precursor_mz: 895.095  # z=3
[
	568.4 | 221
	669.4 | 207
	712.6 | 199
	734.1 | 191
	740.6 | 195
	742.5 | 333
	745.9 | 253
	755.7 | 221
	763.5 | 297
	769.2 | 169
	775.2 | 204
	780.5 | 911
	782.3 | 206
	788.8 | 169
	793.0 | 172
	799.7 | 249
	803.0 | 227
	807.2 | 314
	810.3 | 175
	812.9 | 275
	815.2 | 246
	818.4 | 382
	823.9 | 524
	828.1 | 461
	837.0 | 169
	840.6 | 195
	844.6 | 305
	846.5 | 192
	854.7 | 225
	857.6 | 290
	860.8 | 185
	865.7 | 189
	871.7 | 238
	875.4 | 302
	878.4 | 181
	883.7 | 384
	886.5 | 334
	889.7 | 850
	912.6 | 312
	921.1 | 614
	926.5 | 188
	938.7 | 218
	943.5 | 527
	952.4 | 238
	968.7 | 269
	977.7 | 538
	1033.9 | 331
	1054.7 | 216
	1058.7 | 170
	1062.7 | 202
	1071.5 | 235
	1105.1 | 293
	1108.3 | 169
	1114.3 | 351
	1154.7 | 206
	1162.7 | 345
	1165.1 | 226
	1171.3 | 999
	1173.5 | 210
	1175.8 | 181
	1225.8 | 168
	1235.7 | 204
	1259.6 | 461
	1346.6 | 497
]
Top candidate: DVKNC(cam)IIWGNHSSTQYPDVNHAK - 0.99
Chemical formula: C116H175N35O37S
Bonds covered: 17 of 22
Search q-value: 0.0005
Observed mass: 2682.263 Da
Peaks accounted for: 568.4 (y5) | 669.4 (b11++) | 742.5 (y13++) | 763.5 (y7-NH3) | 780.5 (y7) | 799.7 (y14++) | 807.2 (b14++) | 823.9 (y21+++) | 828.1 (y15++) | 921.1 (y16++) | 926.5 (y8-NH3) | 943.5 (y8) | 952.4 (b16++) | 977.7 (y17++) | 1033.9 (y18++) | 1058.7 (b18++ or a9) | 1071.5 (y9) | 1108.3 (b19++) | 1114.3 (y19++) | 1154.7 (y10-H2O) | 1165.1 (b20++) | 1171.3 (y20++) | 1259.6 (y11) | 1346.6 (y12)

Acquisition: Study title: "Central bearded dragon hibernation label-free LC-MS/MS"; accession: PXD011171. The sample was taken from Pogona vitticeps. Tissue homogenized in RIPA buffer with protease inhibitors, trypsin digestion, nanoLC C18 60 min gradient, Orbitrap Fusion Lumos positive DDA, HCD with ion-trap MS2, label-free quantification, Mascot search. Proteins were proteolysed with trypsin. Run on Orbitrap Fusion Lumos. MS2 resolution: low (0.5 m/z tolerance).